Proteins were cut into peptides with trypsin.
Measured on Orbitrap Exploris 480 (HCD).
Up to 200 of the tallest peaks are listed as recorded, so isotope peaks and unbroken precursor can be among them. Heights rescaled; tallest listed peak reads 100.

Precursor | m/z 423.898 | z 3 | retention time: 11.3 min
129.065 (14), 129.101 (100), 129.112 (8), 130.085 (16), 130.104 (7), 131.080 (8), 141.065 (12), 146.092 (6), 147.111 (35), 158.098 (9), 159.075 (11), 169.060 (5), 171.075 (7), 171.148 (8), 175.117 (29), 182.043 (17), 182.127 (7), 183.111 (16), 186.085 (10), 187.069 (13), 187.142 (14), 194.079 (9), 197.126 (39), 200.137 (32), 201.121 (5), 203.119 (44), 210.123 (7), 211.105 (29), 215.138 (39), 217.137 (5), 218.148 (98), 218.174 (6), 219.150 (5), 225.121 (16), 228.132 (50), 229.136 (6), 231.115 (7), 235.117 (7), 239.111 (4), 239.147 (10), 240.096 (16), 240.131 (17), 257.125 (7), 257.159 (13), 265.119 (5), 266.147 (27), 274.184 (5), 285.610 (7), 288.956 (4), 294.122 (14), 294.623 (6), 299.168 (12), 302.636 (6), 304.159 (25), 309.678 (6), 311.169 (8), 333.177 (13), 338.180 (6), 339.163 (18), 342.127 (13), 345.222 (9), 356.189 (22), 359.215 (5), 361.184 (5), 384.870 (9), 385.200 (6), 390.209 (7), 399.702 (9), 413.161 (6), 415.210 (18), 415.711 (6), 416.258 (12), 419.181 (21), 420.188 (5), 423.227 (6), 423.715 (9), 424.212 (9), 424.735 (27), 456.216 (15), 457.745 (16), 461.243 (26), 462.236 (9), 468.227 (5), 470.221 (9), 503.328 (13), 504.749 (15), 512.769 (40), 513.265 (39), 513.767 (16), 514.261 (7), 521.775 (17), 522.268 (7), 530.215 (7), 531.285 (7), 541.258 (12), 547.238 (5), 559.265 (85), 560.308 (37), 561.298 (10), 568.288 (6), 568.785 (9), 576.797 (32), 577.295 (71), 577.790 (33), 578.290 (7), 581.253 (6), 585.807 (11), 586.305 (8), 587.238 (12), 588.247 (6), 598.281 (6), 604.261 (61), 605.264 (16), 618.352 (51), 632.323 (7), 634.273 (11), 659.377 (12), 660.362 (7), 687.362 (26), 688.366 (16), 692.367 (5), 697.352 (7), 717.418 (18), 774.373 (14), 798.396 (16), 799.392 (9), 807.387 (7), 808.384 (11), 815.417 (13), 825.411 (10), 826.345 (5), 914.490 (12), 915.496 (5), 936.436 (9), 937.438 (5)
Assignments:
y1	147.11
y2	218.15
y3	333.18
y5	559.27
y6	687.36
y7	815.42
y8	914.49
y8^2+	457.75
y9^2+	521.78
y10^2+	585.81
b2	228.13
b3	356.19
y1-H2O	129.10
y1-NH3	130.09
y2-NH3	201.12
y5-H2O	541.26
y7-NH3	798.40
y7-NH3^2+	399.70
y9-H2O^2+	512.77
y10-H2O^2+	576.80
y10-NH3^2+	577.30
b2-H2O	210.12
b2-NH3	211.11
b3-H2O	338.18
b3-NH3	339.16
a2	200.14
int. PED	342.13
int. PEDA	413.16
int. KPED	470.22
y1-H2O M+1	130.10
y2 M+1	219.15
b2 M+1	229.14
y9-H2O^2+ M+1	513.27
y9-H2O^2+ M+2	513.77
y10^2+ M+1	586.31
y6 M+1	688.37
y8 M+1	915.50
Proposed sequence: VQQVQKPEDAK (0.99)
Formula: C54H92N16O19 | Calculated mass: 1268.6725 Da | Matched intensity: 43% | Neutral mass: 1268.672 Da